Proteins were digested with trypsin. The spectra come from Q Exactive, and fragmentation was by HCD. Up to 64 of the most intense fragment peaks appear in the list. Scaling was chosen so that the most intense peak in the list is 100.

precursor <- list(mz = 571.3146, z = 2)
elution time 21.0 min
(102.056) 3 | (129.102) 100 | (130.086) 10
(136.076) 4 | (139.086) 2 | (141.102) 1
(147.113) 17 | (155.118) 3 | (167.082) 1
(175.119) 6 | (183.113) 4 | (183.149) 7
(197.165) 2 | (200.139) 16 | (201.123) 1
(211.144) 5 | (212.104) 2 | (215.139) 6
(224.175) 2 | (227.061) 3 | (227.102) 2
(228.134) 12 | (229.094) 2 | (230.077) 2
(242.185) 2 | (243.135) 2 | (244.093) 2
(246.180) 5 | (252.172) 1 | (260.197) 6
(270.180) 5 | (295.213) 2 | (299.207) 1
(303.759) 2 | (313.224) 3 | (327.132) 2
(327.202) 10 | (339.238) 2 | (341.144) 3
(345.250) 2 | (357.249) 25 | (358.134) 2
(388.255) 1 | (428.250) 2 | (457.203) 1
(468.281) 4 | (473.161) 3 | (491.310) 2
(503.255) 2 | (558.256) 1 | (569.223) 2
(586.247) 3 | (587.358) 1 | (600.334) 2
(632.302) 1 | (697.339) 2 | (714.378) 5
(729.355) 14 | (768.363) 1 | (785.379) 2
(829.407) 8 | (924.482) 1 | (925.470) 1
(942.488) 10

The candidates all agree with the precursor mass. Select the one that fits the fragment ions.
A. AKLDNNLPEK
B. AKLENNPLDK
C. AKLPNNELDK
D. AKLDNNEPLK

It is D, AKLDNNEPLK. How many b and y ions match? 8 for A, 5 for B, 5 for C and 11 for D.

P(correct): 0.99
Interpreted peaks: 129.10 is y1-H2O; 357.25 is y3; 147.11 is y1; 200.14 is b2; 130.09 is y1-NH3; 942.49 is y8; 829.41 is y7; 260.20 is y2; 714.38 is y6; 468.28 is y4-H2O; 183.11 is b2-NH3; 313.22 is b3; 102.06 is immonium E; 473.16 is int(DNNE); 341.14 is int(NEP); 339.24 is y3-H2O; 358.13 is int(NNE); 600.33 is y5; 242.19 is y2-H2O; 785.38 is b7; 295.21 is b3-H2O; 428.25 is b4; 457.20 is int(LDNN); 925.47 is y8-NH3; 924.48 is y8-H2O